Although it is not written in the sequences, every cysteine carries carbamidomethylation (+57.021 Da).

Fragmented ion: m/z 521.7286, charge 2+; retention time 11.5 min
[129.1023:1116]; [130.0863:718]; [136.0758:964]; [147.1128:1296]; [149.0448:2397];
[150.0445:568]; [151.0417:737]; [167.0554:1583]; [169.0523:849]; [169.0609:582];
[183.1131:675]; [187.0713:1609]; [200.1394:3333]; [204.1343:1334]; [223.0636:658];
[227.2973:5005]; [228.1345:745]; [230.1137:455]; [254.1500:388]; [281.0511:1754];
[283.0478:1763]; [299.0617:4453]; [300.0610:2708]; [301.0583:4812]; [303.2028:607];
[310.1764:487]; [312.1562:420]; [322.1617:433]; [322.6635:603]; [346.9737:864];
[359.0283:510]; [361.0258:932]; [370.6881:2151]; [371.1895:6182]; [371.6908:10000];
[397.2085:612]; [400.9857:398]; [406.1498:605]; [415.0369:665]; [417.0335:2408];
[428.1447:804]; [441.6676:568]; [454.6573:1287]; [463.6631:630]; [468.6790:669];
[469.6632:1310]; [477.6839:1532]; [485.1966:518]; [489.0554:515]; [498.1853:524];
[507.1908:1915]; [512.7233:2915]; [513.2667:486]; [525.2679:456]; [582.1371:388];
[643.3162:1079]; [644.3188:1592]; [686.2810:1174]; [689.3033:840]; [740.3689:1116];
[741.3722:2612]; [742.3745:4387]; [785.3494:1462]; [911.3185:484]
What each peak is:
147.1128: y(1)
310.1764: y(2)
397.2085: y(3)
686.2810: y(5)
785.3494: y(6)
129.1023: y(1)-18
130.0863: y(1)-17
230.1137: a(2)
512.7233: p-18^2+
136.0758: immonium Y
Top candidate: QEVCQ(deam)SYK
Match probability: 0.80
Neutral mass: 1041.443 Da

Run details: organism=Homo sapiens. Carotid endarterectomy specimens from symptomatic and asymptomatic patients were dissected into the maximally diseased plaque zone and adjacent marginal zones. Extracellular vesicles were isolated from each region and profiled by label-free proteomics alongside a subset of intact tissues. The aim is to see how the plaque vesicle proteome differs by symptom status and tissue region. Proteins were proteolysed with trypsin. Instrument = Orbitrap Exploris 480; fragmentation = HCD.